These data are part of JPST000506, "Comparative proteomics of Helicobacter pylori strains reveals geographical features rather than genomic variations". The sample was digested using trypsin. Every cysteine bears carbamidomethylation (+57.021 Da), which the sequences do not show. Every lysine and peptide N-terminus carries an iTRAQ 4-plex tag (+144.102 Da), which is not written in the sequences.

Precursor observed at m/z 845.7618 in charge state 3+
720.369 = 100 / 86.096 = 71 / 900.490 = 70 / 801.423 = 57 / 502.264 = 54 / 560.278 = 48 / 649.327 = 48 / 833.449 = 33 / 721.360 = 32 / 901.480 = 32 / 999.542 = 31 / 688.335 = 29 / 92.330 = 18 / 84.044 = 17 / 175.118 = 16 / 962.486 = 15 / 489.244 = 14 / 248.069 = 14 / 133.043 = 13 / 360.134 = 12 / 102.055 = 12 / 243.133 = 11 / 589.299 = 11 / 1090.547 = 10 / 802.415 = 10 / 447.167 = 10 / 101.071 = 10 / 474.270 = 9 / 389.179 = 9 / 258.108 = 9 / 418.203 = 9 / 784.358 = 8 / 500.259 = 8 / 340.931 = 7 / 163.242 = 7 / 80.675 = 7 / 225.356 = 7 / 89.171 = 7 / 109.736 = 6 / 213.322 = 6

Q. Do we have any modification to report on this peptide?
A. Modifications to report: none.

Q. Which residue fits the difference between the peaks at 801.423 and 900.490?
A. The residue mass of valine (V) is 99.068, which matches the gap of 99.067.

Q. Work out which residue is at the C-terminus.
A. That is arginine (R).

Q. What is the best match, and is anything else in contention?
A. DELFALEQSCAQVVLQAANER - very high, 99%

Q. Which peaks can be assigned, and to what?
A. 84.04: immonium E-H2O, 86.10: immonium L/I, 101.07: immonium Q, 102.06: immonium E, 133.04: immonium C(cam), 175.12: y1, 243.13: int EL, 248.07: int SC, 258.11: int EQ, 360.13: int CAQ, 389.18: b2, 418.20: y3, 447.17: int QSCA, 474.27: a3, 489.24: y4, 502.26: b3, 560.28: y5, 649.33: b4, 688.34: y6, 720.37: b5, 801.42: y7, 833.45: b6, 900.49: y8, 962.49: b7, 999.54: y9, 1090.55: b8

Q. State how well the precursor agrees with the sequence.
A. We calculate m/z 845.7592, so the error is +3.1 ppm.

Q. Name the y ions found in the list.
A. y1, y3, y4, y5, y6, y7, y8 and y9.